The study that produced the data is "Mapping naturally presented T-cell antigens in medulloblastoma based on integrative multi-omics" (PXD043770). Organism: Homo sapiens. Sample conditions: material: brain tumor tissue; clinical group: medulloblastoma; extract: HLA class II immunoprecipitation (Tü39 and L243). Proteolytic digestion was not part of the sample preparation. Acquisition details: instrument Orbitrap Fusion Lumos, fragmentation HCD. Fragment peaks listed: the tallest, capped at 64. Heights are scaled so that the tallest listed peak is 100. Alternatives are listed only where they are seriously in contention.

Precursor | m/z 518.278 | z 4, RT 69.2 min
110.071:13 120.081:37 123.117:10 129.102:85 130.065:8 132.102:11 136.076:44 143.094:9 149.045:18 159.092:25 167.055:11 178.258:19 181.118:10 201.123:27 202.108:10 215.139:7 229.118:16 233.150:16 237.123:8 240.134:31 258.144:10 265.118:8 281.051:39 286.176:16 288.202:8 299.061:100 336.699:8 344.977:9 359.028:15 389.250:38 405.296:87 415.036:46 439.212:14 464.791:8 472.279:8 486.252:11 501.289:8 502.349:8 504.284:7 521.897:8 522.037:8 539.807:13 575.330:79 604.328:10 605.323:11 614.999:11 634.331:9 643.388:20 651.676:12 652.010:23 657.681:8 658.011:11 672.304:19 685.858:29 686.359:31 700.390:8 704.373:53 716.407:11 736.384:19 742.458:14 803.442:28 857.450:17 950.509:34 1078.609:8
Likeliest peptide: VEKELTYEKFVEWTRL
How sure: 99%
Calculated mass: 2069.0833 Da
Matched intensity: 48%
Backbone bonds with an ion: 15 of 15
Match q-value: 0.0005
Species: Homo sapiens
Interpreted peaks: y1 132.102, y2 288.202, y3 389.250, y4 575.330, y5 704.373, y6 803.442, y7 950.509, y8 1078.609, y8²⁺ 539.807, y9²⁺ 604.328, y10²⁺ 685.858, y11²⁺ 736.384, y13²⁺ 857.450, y15³⁺ 657.681, b2 229.118, b4 486.252, b6 700.390, b10²⁺ 634.331, y5-H2O 686.359, a2 201.123, internal LT 215.139, internal TY-CO 237.123, internal EK-H2O 240.134, internal EK 258.144, internal TY 265.118, internal KELT 472.279, internal EKFV 504.284, immonium F 120.081, immonium Y 136.076, immonium W 159.092, y15³⁺ 13C 658.011